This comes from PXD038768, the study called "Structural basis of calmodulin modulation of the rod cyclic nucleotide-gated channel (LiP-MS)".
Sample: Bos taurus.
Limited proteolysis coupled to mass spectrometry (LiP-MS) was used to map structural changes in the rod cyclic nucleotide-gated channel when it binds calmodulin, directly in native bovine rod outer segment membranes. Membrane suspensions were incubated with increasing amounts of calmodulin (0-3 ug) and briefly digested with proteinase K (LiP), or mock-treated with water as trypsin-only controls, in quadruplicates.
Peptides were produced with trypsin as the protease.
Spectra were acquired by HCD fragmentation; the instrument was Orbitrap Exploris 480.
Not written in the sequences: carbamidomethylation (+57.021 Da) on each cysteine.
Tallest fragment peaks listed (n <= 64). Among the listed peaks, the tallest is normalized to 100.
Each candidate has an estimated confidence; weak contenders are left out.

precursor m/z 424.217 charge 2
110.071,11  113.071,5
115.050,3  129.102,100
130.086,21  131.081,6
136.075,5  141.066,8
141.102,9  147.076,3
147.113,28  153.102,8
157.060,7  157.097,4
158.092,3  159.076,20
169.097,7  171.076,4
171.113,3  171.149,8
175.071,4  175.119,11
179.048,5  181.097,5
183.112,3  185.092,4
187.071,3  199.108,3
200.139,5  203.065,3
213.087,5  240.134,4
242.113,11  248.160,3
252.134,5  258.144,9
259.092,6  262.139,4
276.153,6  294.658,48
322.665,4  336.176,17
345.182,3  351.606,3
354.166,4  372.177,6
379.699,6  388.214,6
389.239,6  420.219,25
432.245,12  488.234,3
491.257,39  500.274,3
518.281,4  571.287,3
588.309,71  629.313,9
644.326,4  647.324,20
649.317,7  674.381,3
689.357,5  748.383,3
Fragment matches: a2 = 131.081, b2-H2O = 141.066, internal PA-CO = 141.102, y1-NH3 = 158.092, b2 = 159.076, internal PA = 169.097, internal TP-CO = 171.113, y1 = 175.119, internal TP-H2O = 181.097, internal TP = 199.108, b3-H2O = 242.113, y6²⁺ = 294.658, y7-H2O²⁺ = 336.176, y7²⁺ = 345.182, y4 = 420.219, y5 = 491.257, y6-NH3 = 571.287, y6 = 588.309, y7 = 689.357
Sequences that fit:
- ASTPAGSTR (0.99)
Chemical formula: C33H58N12O14
Theoretical neutral mass: 846.4195 Da
Backbone bonds with an ion: 5 of 8
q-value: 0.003
Source protein: DPYSL3 protein (DPYSL3, A7MBI5)
Neutral mass: 846.419 Da